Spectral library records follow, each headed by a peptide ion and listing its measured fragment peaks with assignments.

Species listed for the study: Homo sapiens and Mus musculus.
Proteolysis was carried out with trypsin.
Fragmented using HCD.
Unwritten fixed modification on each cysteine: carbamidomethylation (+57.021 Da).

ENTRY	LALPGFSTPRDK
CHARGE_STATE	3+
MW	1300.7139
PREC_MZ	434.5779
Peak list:
(110.071, 329)
(112.087, 45) (immonium R-NH3)
(113.071, 43)
(115.050, 39)
(115.087, 76)
(116.070, 46)
(119.049, 61)
(120.081, 999) (immonium F)
(120.092, 63)
(127.086, 141)
(128.071, 38)
(129.066, 65)
(129.102, 576) (y1-H2O)
(130.086, 311) (y1-NH3)
(136.075, 803)
(141.103, 63)
(143.118, 118)
(147.113, 458) (y1)
(152.071, 59)
(155.081, 265)
(155.119, 44)
(157.133, 434) (a2)
(159.077, 44)
(159.091, 139)
(169.133, 43)
(171.113, 54)
(173.129, 79)
(175.087, 37)
(175.118, 161)
(177.103, 55)
(183.149, 80)
(185.093, 50)
(185.128, 461) (b2)
(185.164, 325)
(197.128, 79)
(199.180, 172)
(201.124, 89)
(205.097, 40)
(211.145, 63)
(213.087, 73)
(213.160, 120)
(215.139, 134)
(223.157, 38)
(225.124, 38)
(226.119, 61)
(226.155, 48)
(229.119, 136)
(233.165, 40)
(235.145, 40)
(237.136, 37)
(239.113, 46)
(242.151, 42)
(244.135, 42)
(244.166, 122)
(249.158, 188)
(251.069, 70)
(254.160, 41)
(258.146, 38)
(261.156, 79)
(265.157, 68)
(286.152, 70)
(298.210, 48) (b3)
(302.150, 96) (int. PGF)
(310.175, 117)
(335.509, 137) (y9(3+))
(342.203, 58)
(362.212, 36)
(389.179, 43) (int. PGFS)
(406.242, 37)
(424.720, 161)
(425.152, 56)
(425.732, 57)
(429.705, 42)
(438.715, 78)
(449.237, 48)
(454.235, 117) (y8(2+))
(481.252, 40)
(493.757, 45) (y9-H2O(2+))
(502.761, 725) (y9(2+))
(515.293, 171) (y4)
(516.285, 36)
(546.245, 44)
(559.302, 45) (y10(2+))
(563.286, 86)
(585.773, 46)
(593.780, 69)
(616.336, 88) (y5)
(626.377, 62)
(627.373, 38)
(641.297, 125)
(651.358, 39)
(703.372, 283) (y6)
(779.373, 40)
(831.403, 49)
(833.422, 40)
(846.416, 36)
(848.422, 90)
(850.443, 156) (y7)
(907.462, 401) (y8)
(1004.514, 127) (y9)
$$$$
Confidence: 99%

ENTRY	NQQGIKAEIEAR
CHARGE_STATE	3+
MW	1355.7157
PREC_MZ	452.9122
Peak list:
(110.071, 233)
(115.050, 151)
(120.081, 113)
(129.066, 105)
(129.102, 999)
(129.113, 76) (immonium R)
(130.065, 145)
(130.086, 251)
(132.077, 318)
(136.076, 83)
(139.050, 71)
(143.082, 87)
(143.118, 140)
(147.113, 248)
(154.051, 61)
(155.119, 68)
(157.134, 73)
(158.093, 65) (y1-NH3)
(159.077, 128)
(159.092, 364)
(170.060, 214)
(171.077, 103)
(173.092, 117)
(173.128, 397)
(175.121, 371) (y1)
(185.093, 122)
(187.088, 67)
(187.108, 57)
(193.097, 67)
(198.087, 80)
(201.086, 63)
(201.123, 151)
(203.103, 116)
(209.054, 62)
(213.160, 88)
(216.100, 65)
(226.083, 242) (b2-NH3)
(229.127, 80) (y2-NH3)
(243.109, 205) (b2)
(246.124, 290)
(246.156, 466) (y2)
(262.142, 72)
(274.118, 222)
(284.160, 130)
(295.106, 80)
(299.171, 75) (int. QGI)
(337.113, 68)
(348.187, 62)
(361.404, 57)
(366.539, 123)
(367.145, 55)
(375.201, 392) (y3)
(400.221, 84) (y7-NH3(2+))
(403.162, 99)
(408.733, 389) (y7(2+))
(408.896, 93)
(419.225, 63)
(428.189, 60) (b4)
(441.564, 221)
(477.699, 236)
(485.251, 83)
(486.701, 66)
(488.284, 309) (y4)
(493.781, 497) (y9(2+))
(504.265, 169)
(516.257, 78)
(544.316, 111)
(548.807, 223) (y10-H2O(2+))
(549.307, 390) (y10-NH3(2+))
(557.816, 68) (y10(2+))
(562.806, 107)
(563.304, 114)
(571.224, 80)
(584.811, 82)
(601.289, 68)
(603.327, 312)
(612.839, 89) (y11-H2O(2+))
(613.328, 96) (y11-NH3(2+))
(617.326, 391) (y5)
(621.323, 98)
(626.832, 264)
(671.318, 207)
(687.304, 65)
(688.360, 572) (y6)
(702.396, 219)
(772.326, 285)
(776.348, 72)
(805.451, 64)
(816.454, 305) (y7)
(843.356, 442)
(954.387, 119)
(972.393, 286)
$$$$
Confidence: 99%